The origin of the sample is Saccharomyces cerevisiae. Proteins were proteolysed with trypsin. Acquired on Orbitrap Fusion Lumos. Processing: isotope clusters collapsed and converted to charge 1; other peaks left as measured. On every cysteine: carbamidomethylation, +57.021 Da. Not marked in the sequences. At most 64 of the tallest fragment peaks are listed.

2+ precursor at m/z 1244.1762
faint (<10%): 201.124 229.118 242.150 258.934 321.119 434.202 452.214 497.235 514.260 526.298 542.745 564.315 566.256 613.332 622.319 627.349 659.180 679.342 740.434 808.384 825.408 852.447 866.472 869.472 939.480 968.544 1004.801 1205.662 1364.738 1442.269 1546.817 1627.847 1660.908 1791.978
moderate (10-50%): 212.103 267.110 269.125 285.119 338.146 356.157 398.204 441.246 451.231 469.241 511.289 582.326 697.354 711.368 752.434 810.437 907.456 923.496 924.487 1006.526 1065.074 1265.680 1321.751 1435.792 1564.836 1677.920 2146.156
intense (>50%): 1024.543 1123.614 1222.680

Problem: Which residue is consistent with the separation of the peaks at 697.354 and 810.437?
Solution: The match is leucine or isoleucine (L/I): gap 113.083, residue mass 113.084.

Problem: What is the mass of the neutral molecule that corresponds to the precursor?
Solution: 2486.338 Da = 2 × (m/z − 1.00728).

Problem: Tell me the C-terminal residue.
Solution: The residue is histidine (H).

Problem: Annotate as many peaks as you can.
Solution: [(285.12, "y2 +EH"), (398.20, "y3 +L"), (511.29, "y4 +I"), (752.43, "y6 +LQ"), (866.47, "y7 +N"), (923.50, "y8 +G"), (1024.54, "y9 +T"), (1123.61, "y10 +V"), (1222.68, "y11 +V"), (1321.75, "y12 +V"), (1435.79, "y13 +N"), (1677.92, "y15 +LE"), (2146.16, "y20"), (229.12, "b2 +ID"), (697.35, "b7"), (810.44, "b8 +I"), (1265.68, "b12"), (1364.74, "b13 +V"), (267.11, "y2-H2O"), (622.32, "y5-NH3"), (1006.53, "y9-H2O"), (1205.66, "y11-NH3"), (1065.07, "y20-NH3²⁺"), (679.34, "b7-H2O"), (201.12, "a2"), (212.10, "internal PN"), (242.15, "internal LQ"), (269.13, "internal PNG"), (356.16, "internal PNGS"), (469.24, "internal PNGSI"), (582.33, "internal PNGSIL")]

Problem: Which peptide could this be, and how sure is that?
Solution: IDIPNGSILENVVVTGNLQILEH
Estimated confidence: secure
Lower-ranked matches: n/a